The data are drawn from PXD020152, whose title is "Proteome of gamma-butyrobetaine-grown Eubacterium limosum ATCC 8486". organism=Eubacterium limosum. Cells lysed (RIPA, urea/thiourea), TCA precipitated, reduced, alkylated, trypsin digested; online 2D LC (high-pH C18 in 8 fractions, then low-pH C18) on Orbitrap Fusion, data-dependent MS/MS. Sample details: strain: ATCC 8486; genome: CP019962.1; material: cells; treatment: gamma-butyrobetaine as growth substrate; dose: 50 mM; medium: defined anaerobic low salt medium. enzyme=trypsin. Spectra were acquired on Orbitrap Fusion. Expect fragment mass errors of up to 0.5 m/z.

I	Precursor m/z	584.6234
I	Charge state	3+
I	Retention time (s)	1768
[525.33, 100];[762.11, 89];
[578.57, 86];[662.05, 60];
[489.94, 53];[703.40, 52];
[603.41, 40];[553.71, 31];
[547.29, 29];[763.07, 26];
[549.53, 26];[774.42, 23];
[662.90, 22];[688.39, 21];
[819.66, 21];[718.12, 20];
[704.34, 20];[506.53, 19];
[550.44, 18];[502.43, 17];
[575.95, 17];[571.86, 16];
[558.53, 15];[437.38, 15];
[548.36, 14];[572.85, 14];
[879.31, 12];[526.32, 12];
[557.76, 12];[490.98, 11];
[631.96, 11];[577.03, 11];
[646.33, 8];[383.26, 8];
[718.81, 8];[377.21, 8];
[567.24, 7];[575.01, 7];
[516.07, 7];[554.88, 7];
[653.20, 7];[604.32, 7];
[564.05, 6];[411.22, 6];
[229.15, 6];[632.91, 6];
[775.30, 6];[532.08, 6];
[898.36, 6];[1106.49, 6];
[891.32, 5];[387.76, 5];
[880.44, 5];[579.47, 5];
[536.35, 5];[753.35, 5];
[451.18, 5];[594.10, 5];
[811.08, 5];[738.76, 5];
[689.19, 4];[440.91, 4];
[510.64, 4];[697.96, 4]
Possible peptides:
1. C(cam)VYTEPEVAGVGLTEK, secure
PTMs: carbamidomethylation on C1
Chemical formula: C76H122N18O27S
Calculated mass: 1750.8448 Da
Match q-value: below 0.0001
Labelled peaks: y3 = 377.21, y5 = 547.29, y6 = 646.33, y7 = 703.40, y8 = 774.42, y8(2+) = 387.76, y9(2+) = 437.38, b5 = 653.20, b7 = 879.31, b8(2+) = 489.94, b9(2+) = 525.33, b10 = 1106.49, b10(2+) = 553.71, b11(2+) = 603.41, b12(2+) = 631.96, b13(2+) = 688.39, p-H2O(3+) = 578.57, y7 13C = 704.34, y8 13C = 775.30, b7 13C = 880.44